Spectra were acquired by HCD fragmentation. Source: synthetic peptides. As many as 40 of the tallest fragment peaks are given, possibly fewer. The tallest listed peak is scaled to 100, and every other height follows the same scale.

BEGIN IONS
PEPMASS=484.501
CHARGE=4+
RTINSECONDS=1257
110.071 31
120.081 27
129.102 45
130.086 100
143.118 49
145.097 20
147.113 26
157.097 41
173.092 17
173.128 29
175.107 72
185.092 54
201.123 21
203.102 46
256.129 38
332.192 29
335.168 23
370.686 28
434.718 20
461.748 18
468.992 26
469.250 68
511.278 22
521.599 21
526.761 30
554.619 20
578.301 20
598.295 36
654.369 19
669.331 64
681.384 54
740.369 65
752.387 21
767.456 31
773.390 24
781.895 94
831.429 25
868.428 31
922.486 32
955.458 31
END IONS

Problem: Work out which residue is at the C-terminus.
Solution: It is lysine (K).

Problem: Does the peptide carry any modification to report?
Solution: None.

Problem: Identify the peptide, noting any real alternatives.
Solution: TTAVWRPAPSGAAAEHGQK, 99%

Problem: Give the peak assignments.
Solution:
m/z 147.113: y1+
m/z 332.192: y3+
m/z 469.250: y4+
m/z 598.295: y5+
m/z 669.331: y6+
m/z 335.168: y6++
m/z 740.369: y7+
m/z 370.686: y7++
m/z 868.428: y9+
m/z 434.718: y9++
m/z 955.458: y10+
m/z 526.761: y11++
m/z 781.895: y15++
m/z 521.599: y15+++
m/z 831.429: y16++
m/z 554.619: y16+++
m/z 578.301: y17+++
m/z 203.102: b2+
m/z 129.102: y1-H2O+
m/z 130.086: y1-NH3+
m/z 185.092: b2-H2O+
m/z 256.129: b3-H2O+
m/z 175.107: a2+
m/z 145.097: int TA-CO
m/z 173.092: int TA
m/z 511.278: int WRPA
m/z 110.071: immonium H

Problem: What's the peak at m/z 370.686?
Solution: m/z 370.686 is identified as y7++, representing the last 7 residues (AAEHGQK), charge 2+.

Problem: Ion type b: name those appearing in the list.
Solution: b2.